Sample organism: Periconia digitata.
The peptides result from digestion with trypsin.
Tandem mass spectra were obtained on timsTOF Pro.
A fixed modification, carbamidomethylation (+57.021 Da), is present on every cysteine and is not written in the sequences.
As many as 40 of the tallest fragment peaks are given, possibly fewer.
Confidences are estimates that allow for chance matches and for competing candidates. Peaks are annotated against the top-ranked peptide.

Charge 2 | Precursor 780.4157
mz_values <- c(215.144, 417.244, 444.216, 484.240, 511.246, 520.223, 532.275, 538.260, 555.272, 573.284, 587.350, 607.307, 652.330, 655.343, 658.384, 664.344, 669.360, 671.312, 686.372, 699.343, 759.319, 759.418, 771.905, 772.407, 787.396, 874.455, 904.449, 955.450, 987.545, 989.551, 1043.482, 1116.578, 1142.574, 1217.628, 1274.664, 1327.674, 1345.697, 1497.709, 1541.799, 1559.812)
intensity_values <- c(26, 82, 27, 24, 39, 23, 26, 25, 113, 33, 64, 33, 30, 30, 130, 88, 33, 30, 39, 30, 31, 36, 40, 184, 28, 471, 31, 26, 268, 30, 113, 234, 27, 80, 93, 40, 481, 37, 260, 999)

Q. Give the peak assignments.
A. {"417.244": "y3", "587.350": "y5", "658.384": "y6", "874.455": "y8", "987.545": "y9", "1116.578": "y10", "1217.628": "y11", "1274.664": "y12", "1345.697": "y13", "573.284": "b6", "686.372": "b7", "1327.674": "y13-H2O", "664.344": "y13-H2O 2+", "555.272": "b6-H2O", "771.905": "prec-NH3 2+", "1559.812": "prec"}

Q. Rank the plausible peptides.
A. {"TLAGTELTDAGIELR": "99%"}